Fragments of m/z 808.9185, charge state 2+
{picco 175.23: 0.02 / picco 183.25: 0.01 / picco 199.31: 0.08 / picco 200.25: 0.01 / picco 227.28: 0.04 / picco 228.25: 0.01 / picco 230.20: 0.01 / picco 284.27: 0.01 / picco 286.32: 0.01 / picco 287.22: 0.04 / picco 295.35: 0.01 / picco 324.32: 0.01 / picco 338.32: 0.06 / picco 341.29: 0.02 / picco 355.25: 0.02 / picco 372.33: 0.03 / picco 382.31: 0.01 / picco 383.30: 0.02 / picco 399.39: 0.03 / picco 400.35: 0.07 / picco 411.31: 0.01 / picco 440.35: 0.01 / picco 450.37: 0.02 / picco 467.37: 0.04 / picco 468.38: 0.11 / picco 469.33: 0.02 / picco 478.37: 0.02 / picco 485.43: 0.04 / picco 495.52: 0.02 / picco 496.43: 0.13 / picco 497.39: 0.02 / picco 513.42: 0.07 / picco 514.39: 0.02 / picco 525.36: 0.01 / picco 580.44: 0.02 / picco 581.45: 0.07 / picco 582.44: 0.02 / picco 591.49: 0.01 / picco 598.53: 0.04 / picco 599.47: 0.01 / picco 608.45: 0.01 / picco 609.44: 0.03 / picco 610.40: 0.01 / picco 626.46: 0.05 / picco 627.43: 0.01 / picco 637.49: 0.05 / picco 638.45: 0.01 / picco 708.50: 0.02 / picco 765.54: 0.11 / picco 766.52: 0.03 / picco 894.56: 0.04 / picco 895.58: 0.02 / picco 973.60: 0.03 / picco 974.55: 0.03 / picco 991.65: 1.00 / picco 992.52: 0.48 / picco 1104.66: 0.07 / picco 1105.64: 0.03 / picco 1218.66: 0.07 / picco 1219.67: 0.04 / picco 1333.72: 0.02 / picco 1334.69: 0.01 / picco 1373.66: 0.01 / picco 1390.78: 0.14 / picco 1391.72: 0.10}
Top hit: LLGDNLPEGAGIEYR
Certainty: firm
Modifications: none
Molecular formula: C71H113N19O24
Calculated mass: 1615.8206 Da
Explained intensity: 82%
Backbone bonds with an ion: 13 of 14
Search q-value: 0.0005
Peak annotations:
ion	m/z
y1	175.23
y2	338.32
y3	467.37
y4	580.44
y5	637.49
y6	708.50
y7	765.54
y8	894.56
y9	991.65
y10	1104.66
y11	1218.66
y12	1333.72
y13	1390.78
b2	227.28
b4	399.39
b5	513.42
b6	626.46
y9-H2O	973.60
y9-NH3	974.55
b6-NH3	609.44
a2	199.31
a5	485.43
a6	598.53
b5-NH3 or y9^2	496.43
b5 13C	514.39
b6-NH3 13C	610.40
b6 13C	627.43
y5 13C	638.45
y7 13C	766.52
y8 13C	895.58
y9 13C	992.52
y10 13C	1105.64
y11 13C	1219.67
y12 13C	1334.69
y13 13C	1391.72

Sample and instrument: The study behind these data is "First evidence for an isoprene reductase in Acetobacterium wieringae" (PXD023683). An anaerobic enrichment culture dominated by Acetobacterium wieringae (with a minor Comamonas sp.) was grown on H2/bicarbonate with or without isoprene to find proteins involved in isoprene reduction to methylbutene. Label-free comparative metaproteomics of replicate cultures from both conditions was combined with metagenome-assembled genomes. Experimental condition: organism: enrichment culture (Acetobacterium wieringae and Comamonas sp.); material: cells; medium: H2/bicarbonate minimal medium; treatment: isoprene; time: 10 days. The peptides come from proteins digested with trypsin. MS instrument: Orbitrap Fusion Lumos | fragmentation: HCD. Low-resolution MS/MS; allow 0.5 m/z on fragment masses.